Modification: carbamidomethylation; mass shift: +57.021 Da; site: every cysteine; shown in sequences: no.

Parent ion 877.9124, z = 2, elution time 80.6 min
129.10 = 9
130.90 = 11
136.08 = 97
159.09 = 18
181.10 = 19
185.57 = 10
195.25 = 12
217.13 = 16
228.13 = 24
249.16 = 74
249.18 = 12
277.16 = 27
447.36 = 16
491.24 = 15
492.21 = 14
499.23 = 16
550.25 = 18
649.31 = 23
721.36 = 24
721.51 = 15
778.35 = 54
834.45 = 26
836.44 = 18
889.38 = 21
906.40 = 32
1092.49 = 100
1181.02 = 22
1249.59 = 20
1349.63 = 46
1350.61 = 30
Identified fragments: y9 (1092.49), immonium Y (136.08), a2 (249.16), y7 (778.35), y12 (1349.63), y8 (906.40), b2 (277.16), y6 (649.31), y8-NH3 (889.38), immonium W (159.09), b5 (550.25), y4 (491.24)
Suggested sequence: YLESGLWQESAGCVR
Conf.: 99%
Mods: only the fixed ones | Calculated mass: 1753.8094 Da | Error: +0.5 ppm | Backbone bonds with an ion: 8 of 14 | Taxon: Helicobacter pylori

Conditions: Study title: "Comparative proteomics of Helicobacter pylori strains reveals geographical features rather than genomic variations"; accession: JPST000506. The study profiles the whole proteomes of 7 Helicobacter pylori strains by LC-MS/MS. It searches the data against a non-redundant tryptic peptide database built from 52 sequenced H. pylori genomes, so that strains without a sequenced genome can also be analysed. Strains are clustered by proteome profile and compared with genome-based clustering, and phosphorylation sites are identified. Experimental condition: organism: Helicobacter pylori. Enzyme used for proteolysis: trypsin.